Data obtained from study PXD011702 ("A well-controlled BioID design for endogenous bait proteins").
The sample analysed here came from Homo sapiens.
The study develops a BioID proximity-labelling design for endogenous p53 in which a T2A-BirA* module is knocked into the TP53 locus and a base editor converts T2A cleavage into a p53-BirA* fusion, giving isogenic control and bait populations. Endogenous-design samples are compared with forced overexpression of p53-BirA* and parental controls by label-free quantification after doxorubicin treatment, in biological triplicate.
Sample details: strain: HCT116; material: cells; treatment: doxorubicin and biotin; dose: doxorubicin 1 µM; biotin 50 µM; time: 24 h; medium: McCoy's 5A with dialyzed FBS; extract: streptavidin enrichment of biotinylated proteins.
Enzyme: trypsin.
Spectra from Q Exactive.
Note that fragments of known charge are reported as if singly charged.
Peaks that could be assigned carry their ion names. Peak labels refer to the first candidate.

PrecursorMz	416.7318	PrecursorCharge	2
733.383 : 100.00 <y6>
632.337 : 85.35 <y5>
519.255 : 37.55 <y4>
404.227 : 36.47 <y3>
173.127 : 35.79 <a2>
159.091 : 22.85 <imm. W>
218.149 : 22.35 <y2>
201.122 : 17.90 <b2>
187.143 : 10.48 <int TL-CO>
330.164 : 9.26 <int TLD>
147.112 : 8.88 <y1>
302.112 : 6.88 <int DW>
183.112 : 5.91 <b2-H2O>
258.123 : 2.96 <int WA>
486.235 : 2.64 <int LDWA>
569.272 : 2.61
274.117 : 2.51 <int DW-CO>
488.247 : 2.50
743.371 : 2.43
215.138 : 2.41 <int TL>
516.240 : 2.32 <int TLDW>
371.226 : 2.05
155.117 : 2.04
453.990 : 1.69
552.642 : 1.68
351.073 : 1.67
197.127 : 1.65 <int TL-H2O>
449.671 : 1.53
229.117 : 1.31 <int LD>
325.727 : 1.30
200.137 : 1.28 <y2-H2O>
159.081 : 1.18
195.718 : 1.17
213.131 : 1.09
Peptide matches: {"VTLDWAK": 0.99}
Modified residues: none
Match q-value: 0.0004
Protein: Nucleolin (NCL, P19338)
Location: 640-646
Neutral mass: 831.449 Da
Order not shown by the fragments: none